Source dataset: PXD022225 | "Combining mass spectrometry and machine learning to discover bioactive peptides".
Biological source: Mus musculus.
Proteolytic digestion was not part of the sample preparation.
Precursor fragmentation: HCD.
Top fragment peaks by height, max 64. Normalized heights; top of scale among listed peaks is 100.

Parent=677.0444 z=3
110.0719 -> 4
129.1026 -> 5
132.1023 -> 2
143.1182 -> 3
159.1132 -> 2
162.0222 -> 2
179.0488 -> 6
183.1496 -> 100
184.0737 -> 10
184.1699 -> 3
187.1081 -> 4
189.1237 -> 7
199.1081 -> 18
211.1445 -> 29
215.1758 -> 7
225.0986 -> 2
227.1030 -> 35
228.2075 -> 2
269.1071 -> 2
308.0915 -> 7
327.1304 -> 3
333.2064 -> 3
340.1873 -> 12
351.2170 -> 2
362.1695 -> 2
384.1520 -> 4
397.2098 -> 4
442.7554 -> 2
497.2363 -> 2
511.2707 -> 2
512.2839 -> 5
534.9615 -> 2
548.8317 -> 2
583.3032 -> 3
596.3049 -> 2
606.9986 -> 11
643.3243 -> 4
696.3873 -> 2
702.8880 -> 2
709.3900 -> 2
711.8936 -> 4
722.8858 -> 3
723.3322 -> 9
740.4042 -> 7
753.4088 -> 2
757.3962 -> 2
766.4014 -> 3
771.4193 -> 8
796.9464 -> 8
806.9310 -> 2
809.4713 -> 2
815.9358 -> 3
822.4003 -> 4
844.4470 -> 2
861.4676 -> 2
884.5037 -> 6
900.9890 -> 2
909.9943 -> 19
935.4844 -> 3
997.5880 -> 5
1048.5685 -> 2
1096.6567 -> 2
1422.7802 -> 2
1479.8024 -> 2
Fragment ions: 183.1496 a2, 227.1030 internal PE, 211.1445 b2, 909.9943 y17++, 199.1081 internal PE-CO, 340.1873 internal IPE, 606.9986 y17+++, 796.9464 y15++, 771.4193 y7, 740.4042 y14++, 189.1237 y2, 884.5037 y8, 997.5880 y9, 512.2839 y5, 643.3243 y6, 384.1520 internal GPND, 397.2098 internal PELG, 711.8936 y13++, 110.0719 imm H, 187.1081 internal SV, 327.1304 internal PND, 159.1132 internal SV-CO, 269.1071 internal MH, 132.1023 y1, 900.9890 y17-H2O++, 225.0986 internal HS, 861.4676 y16++, 1096.6567 y10, 753.4088 y7-H2O, 702.8880 y13-H2O++, 1479.8024 y14, 442.7554 y8++, 548.8317 y10++, 1422.7802 y13
Peptide matches:
#1 PIPELGPNDVLLKMHSVGI, probability 99%
PTMs: none; Elemental formula: C92H153N23O26S; Calculated monoisotopic mass: 2028.1078 Da; Cleavages seen: 13 of 18; Organism: Mus musculus; Observed mass: 2028.111 Da